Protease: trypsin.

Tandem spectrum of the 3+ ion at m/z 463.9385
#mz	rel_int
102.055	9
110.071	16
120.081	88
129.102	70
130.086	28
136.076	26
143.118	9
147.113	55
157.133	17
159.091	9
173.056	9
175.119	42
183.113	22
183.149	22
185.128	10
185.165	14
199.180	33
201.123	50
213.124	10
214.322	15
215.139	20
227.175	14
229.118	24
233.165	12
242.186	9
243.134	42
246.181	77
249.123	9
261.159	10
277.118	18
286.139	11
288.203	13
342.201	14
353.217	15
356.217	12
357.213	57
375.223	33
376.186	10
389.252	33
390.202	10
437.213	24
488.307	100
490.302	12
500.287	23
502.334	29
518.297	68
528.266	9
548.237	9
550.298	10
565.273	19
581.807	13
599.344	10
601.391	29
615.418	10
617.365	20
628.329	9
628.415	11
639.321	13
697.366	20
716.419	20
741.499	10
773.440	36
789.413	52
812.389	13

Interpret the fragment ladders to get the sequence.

The precursor is at m/z 463.9385, its charge is 3+, and its neutral mass is 1388.794 Da.

y ladder (C-terminus first), start = water + proton (19.018):
y1 147.113: +128.095 = K
y2 246.181: +99.068 = V
y3 375.223: +129.042 = E
y4 488.307: +113.084 = L/I
y5 601.391: +113.084 = L/I
y6 716.419: +115.028 = D
y7 773.440: +57.021 = G
From the last y ion up to MH+: 616.36 = residues left unassigned

b series, reading in from the N-terminus, initial value a proton (1.007):
b2 242.186: +241.179 = a gap that fits K + L/I (order open)
b3 389.252: +147.066 = F
b4 518.297: +129.045 = E
b5 617.365: +99.068 = V
b7 789.413: +172.048 = a gap that fits D + G (order open)

Reading, N- to C-terminus: {241.179}FEVGDLLEVK (unresolved stretches are given as masses). L stands for leucine or isoleucine, which have the same mass.

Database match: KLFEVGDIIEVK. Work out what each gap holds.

241.179: KL, 241.179 by calculation
Total: 1388.792 Da calculated, 1388.794 Da from the precursor.

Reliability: secure
Peak assignments: 102.06 [E immonium]; 120.08 [F immonium]; 129.10 [y1-18]; 130.09 [y1-17]; 147.11 [y1]; 173.06 [GD internal]; 199.18 [II-28 internal]; 201.12 [EV-28 internal]; 215.14 [IE-28 internal]; 227.18 [II internal]; 229.12 [EV internal]; 233.17 [LF-28 internal]; 242.19 [b2]; 243.13 [IE internal]; 246.18 [y2]; 249.12 [FE-28 internal]; 261.16 [LF internal]; 277.12 [FE internal]; 286.14 [EVG internal]; 342.20 [DII internal]; 356.22 [IIE internal]; 357.21 [y3-18]; 375.22 [y3]; 376.19 [FEV internal]; 389.25 [b3]; 390.20 [LFE internal]; 488.31 [y4]; 490.30 [a4]; 500.29 [b4-18]; 518.30 [b4]; 601.39 [y5]; 617.37 [b5]; 716.42 [y6]; 773.44 [y7]; 789.41 [b7]